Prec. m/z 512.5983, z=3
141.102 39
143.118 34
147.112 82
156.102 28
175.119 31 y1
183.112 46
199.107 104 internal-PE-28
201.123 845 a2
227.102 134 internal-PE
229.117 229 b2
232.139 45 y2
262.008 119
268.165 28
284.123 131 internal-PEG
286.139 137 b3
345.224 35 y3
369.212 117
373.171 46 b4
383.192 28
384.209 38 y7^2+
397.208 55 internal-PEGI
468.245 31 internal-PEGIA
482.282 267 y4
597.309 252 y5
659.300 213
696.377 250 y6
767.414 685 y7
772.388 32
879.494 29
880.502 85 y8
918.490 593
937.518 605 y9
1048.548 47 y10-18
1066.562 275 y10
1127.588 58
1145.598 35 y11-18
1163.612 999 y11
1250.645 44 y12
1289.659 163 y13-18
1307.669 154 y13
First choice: DLGSPEGIAVDHLGR
Match confidence: 99%
PTMs: none | Chemical formula: C65H106N20O23 | Bonds covered: 13 of 14 | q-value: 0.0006 | Source protein: Nidogen-1 (NID1, P14543) | Precursor neutral mass: 1534.773 Da | Peptide ends: one end was not made by the enzyme

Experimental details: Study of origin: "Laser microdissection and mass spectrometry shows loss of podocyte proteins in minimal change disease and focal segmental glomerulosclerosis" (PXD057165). Sample: Homo sapiens. Conditions of this sample: material: kidney glomeruli (laser-microdissected, FFPE biopsy); clinical group: control (time zero kidney transplant). Digest: trypsin. These spectra were measured on Q Exactive.